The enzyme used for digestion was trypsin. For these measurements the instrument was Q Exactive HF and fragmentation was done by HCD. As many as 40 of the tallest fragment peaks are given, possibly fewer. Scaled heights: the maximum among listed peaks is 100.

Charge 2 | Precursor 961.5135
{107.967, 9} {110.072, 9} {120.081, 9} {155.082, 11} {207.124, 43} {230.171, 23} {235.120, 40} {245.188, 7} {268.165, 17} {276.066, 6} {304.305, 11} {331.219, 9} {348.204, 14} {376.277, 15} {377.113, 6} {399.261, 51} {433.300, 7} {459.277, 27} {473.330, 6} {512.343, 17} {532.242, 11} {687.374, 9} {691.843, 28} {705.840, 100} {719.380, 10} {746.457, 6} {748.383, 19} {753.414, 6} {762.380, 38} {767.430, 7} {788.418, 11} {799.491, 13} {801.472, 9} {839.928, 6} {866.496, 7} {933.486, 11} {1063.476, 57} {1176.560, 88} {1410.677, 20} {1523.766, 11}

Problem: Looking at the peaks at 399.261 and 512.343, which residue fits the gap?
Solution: The separation is 113.082, consistent with leucine or isoleucine (L/I) at residue mass 113.084.

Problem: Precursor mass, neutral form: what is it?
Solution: From (m/z − 1.00728) × 2 we get 1921.012 Da.

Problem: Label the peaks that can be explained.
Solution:
y2 +LL 245.188
y4 +PG 399.261
y5 +L 512.343
y7 +PH 746.457
b1 +[+229.1629]-T 331.219
b2 +Q 459.277
b4 +PM 687.374
b5 +T 788.418
b7 +C[+57.0215]D 1063.476
b8 +L 1176.560
b10 +PH 1410.677
b10++ 705.840
b11 +L 1523.766
b11++ 762.380
int(PG) 155.082
int(PH-CO) 207.124
int(PH) 235.120
int(LPG) 268.165
int(C[+57.0215]D) 276.066
int(LPH) 348.204
int(TC[+57.0215]D) 377.113
imm. H 110.072
whole tag 230.171

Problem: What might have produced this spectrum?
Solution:
#1 [+229.1629]-TQPMTC[+57.0215]DLPHLPGLL [99%]